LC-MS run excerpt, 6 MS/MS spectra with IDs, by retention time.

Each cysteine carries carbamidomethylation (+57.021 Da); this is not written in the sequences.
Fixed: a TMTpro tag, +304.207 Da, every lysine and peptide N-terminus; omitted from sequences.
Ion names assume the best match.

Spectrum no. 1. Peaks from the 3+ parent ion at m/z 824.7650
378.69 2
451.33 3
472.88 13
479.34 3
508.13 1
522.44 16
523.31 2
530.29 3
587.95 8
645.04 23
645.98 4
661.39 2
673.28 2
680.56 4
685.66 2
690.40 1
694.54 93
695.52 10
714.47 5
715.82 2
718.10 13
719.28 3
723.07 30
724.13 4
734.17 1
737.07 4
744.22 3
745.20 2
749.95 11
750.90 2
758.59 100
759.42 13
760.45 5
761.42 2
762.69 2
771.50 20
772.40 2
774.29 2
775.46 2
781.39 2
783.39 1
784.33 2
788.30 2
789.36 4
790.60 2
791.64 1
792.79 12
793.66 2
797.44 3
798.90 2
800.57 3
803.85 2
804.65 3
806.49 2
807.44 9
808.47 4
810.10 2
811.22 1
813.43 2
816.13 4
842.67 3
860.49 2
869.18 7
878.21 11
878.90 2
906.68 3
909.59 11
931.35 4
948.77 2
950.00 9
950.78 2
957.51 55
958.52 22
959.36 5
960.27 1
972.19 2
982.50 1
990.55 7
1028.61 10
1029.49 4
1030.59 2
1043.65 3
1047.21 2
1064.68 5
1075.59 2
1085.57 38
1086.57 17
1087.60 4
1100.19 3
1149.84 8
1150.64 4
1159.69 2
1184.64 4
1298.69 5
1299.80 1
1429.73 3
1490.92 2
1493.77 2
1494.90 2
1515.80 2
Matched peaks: b13++ = 758.59, b11++ or y22+++ = 694.54, y10 = 957.51, y12 = 1085.57, b12++ = 723.07, b10++ = 645.04, y10 M+1 = 958.52, y8-H2O = 771.50, y12 M+1 = 1086.57, b8++ = 522.44, y7 = 718.10, b7++ = 472.88, b16++ = 878.21, y11 = 1028.61, b22++ = 1149.84, b9++ = 587.95, y14 = 1298.69, b20++ = 1064.68, y13 = 1184.64, y8 = 789.36, y11 M+1 = 1029.49, y10++ = 479.34, b17++ = 906.68, y17++ = 800.57, y7 M+1 = 719.28, b21++ = 1100.19, b8 = 1043.65, y5 = 530.29, y15 = 1429.73, b18++ = 972.19, y6 = 661.39, y8-H2O M+1 = 772.40, y14 M+1 = 1299.80
Peptide matches:
1. SGSHTVAVMNVGAPAAGMNAAVR: very strong, 99%
Elemental formula: C97[13C]7H175N31[15N]2O32S2
Theoretical neutral mass: 2471.2698 Da
Intensity explained: 70%
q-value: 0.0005
Neutral mass: 2471.273 Da

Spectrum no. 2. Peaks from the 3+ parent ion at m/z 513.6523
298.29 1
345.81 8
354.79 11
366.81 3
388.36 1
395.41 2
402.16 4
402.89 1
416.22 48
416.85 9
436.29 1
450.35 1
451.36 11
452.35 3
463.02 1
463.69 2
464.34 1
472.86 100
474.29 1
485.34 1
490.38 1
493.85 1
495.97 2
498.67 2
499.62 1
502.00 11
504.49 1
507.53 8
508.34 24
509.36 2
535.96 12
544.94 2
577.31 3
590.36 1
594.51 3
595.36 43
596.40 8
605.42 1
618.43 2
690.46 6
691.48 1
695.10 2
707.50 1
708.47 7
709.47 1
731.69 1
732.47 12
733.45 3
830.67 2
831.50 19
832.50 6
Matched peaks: b6++ = 472.86, b5++ = 416.22, y3 = 595.36, y2 = 508.34, b5 = 831.50, b8-H2O++ = 535.96, b4 = 732.47, y1 = 451.36, y4++ = 354.79, y3 M+1 = 596.40, y4-H2O++ = 345.81, y4 = 708.47, y4-H2O = 690.46, b5 M+1 = 832.50, b4++ = 366.81, y3-H2O = 577.31, b4 M+1 = 733.45, b3 = 618.43, y2 M+1 = 509.36, y4 M+1 = 709.47, y4-H2O M+1 = 691.48
Peptide matches:
1. ALENVLSGK: very strong, 99%
Elemental formula: C56[13C]14H121N13[15N]4O20
Theoretical neutral mass: 1537.9325 Da
Intensity explained: 82%
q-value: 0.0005
Neutral mass: 1537.935 Da

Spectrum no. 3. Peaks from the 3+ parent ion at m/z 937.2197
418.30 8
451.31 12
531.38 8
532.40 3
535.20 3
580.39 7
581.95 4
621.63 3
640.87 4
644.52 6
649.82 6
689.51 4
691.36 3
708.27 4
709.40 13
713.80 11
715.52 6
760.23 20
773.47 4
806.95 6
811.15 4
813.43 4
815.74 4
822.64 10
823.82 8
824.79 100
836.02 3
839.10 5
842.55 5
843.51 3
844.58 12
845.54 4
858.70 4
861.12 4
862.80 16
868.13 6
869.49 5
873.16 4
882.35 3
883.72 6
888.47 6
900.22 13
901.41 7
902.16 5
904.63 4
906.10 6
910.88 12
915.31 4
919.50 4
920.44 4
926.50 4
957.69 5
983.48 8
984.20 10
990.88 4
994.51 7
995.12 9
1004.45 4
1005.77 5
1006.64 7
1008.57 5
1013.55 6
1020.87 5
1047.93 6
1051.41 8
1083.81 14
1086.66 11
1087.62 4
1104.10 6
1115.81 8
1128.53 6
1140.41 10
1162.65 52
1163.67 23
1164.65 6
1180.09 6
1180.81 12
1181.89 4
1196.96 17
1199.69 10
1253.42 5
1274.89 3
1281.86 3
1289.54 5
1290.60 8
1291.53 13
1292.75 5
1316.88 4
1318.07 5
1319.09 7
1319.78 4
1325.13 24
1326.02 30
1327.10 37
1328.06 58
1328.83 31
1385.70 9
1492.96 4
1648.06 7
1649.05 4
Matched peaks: b9++ = 824.79, y8 = 1162.65, y8 M+1 = 1163.67, b8++ = 760.23, y16++ = 1196.96, y10++ = 862.80, y14++ = 1083.81, y9 = 1291.53, y3 = 709.40, b5 = 844.58, y1 = 451.31, b7 = 1086.66, y4 = 822.64, y15++ = 1140.41, b1 = 418.30, b15++ = 1115.81, b2 = 531.38, y2 = 580.39, b9 = 1648.06, b3 = 644.52, b4 = 715.52, b6 = 957.69, y6 = 1008.57, b7 M+1 = 1087.62, y8++ = 581.95, b10++ = 873.16, b9 M+1 = 1649.05, b5 M+1 = 845.54, y3-H2O = 691.36, b2 M+1 = 532.40
Peptide matches:
1. LLLAELEKEPGGEIEEK: very strong, 99%
Elemental formula: C108[13C]21H216N22[15N]6O39
Theoretical neutral mass: 2808.6306 Da
Intensity explained: 43%
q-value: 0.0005
Neutral mass: 2808.637 Da

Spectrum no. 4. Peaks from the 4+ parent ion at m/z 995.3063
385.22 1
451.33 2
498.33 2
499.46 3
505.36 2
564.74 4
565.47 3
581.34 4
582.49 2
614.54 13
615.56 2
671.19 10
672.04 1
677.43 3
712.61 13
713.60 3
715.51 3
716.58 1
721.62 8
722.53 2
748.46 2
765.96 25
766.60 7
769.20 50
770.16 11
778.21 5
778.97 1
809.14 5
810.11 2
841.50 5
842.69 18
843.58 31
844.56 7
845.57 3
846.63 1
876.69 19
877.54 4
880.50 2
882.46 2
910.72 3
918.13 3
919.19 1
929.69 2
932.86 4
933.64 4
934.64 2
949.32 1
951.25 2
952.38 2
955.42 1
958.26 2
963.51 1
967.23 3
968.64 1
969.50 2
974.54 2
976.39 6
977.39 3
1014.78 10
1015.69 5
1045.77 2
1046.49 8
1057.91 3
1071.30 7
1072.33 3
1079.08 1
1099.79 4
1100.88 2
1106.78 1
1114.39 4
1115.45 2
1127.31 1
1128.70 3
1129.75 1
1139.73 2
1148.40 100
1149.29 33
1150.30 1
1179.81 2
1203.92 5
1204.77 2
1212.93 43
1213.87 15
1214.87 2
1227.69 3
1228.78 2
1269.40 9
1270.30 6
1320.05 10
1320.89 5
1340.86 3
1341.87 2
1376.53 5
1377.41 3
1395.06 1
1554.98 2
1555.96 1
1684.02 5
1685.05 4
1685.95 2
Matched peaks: y15++ = 1148.40, y16++ = 1212.93, b5 = 843.58, y15+++ = 765.96, y10++ = 876.69, b13++ = 842.69, b9++ = 614.54, y12++ = 1014.78, y18++ = 1320.05, b10++ = 671.19, y17++ = 1269.40, b11++ = 721.62, b5 M+1 = 844.56, y13++ = 1071.30, y19++ = 1376.53, b13 = 1684.02, y14++ = 1099.79, b18++ = 1114.39, b13 M+1 = 1685.05, b4 = 715.51, b15-H2O++ = 910.72, b16-H2O++ = 967.23, b9 = 1227.69, y3 = 677.43, b10 = 1340.86, b8 = 1128.70, b2 = 505.36, b12 = 1554.98, b9 M+1 = 1228.78, b10 M+1 = 1341.87, b12 M+1 = 1555.96, b4 M+1 = 716.58, b8 M+1 = 1129.75
Peptide matches:
1. SLPLQPGMVITIEPGIYIPEDDKDAPEK: very strong, 99%
Elemental formula: C162[13C]21H296N34[15N]6O54S
Theoretical neutral mass: 3977.1893 Da
Intensity explained: 56%
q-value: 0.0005
Neutral mass: 3977.196 Da

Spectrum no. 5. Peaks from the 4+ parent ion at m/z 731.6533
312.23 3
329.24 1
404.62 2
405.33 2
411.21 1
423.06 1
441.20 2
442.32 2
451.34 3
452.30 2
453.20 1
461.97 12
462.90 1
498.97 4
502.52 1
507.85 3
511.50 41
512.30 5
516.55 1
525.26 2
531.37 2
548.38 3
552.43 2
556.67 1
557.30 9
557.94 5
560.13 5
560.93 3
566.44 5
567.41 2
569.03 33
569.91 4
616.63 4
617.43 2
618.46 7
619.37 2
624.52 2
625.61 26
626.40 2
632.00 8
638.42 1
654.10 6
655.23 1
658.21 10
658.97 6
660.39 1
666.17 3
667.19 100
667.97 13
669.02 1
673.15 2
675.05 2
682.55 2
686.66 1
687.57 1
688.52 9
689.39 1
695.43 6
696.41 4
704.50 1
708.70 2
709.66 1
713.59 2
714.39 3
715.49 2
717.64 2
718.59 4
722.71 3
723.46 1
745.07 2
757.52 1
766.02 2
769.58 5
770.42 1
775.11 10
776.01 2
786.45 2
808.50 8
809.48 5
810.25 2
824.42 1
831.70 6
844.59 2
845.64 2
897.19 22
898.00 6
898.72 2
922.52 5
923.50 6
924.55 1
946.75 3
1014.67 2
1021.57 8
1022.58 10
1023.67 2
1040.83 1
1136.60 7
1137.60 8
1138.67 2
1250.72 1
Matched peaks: y18-H2O+++ = 625.61, y17++ = 897.19, y15++ = 775.11, b17-H2O++ = 1021.57, y13++ = 654.10, y16++ = 831.70, y14++ = 718.59, y2 = 312.23, y18++ = 946.75, b5 = 844.59
Peptide matches:
1. LISPESTVMLLEAQAATGGIIDPHR: strong, 90%
Elemental formula: C122[13C]7H216N32[15N]2O40S
Theoretical neutral mass: 2922.5809 Da
Intensity explained: 16%
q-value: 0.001
Neutral mass: 2922.584 Da

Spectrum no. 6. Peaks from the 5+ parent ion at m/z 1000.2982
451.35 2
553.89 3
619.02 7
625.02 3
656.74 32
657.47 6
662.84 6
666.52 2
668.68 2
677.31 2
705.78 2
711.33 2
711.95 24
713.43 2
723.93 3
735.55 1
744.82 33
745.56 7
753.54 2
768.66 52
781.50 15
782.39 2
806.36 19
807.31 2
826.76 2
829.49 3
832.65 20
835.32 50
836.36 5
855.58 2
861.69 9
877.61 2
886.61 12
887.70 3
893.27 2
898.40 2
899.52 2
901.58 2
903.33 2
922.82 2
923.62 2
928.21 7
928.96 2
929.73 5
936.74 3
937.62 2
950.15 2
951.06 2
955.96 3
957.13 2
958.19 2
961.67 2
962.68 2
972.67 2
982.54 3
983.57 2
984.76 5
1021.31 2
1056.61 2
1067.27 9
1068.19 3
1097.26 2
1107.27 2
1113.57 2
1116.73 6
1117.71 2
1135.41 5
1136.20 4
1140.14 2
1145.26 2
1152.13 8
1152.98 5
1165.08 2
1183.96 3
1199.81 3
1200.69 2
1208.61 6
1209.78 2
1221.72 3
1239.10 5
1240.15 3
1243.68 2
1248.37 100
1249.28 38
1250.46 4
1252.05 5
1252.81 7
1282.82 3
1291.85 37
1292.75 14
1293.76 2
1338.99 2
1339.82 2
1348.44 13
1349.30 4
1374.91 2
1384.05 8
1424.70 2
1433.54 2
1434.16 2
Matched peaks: y22++ = 1248.37, y23++ = 1291.85, y22+++ = 832.65, b8++ = 781.50, y24++ = 1348.44, b10++ = 886.61, b13++ = 1067.27, y23+++ = 861.69, b15++ = 1152.13, y25++ or b20-H2O++ = 1384.05, y19++ = 1107.27
Peptide matches:
1. SSECMKDDPITLFVALSPQGTAQGELFLDDGHTFNYQTR: very strong, 98%
Elemental formula: C207[13C]14H340N52[15N]4O71S2
Theoretical neutral mass: 4996.4508 Da
Intensity explained: 32%
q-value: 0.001
Neutral mass: 4996.455 Da

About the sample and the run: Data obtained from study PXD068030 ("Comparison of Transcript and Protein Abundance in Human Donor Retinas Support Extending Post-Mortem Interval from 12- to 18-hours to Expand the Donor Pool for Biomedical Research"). Sample species: Homo sapiens. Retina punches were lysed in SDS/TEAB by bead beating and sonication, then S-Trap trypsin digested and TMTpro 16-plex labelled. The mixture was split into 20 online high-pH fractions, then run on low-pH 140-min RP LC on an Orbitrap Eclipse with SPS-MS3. Sample details: material: retina (macular punch inferior to fovea); mixed in multiplex: post-mortem interval 12 h and 18 h, 7 donors; fraction: high pH fraction 30% acetonitrile. Enzyme used for proteolysis: trypsin. Which instrument and fragmentation? Orbitrap Eclipse and CID. The fragment scans are low resolution (about ±0.5 m/z).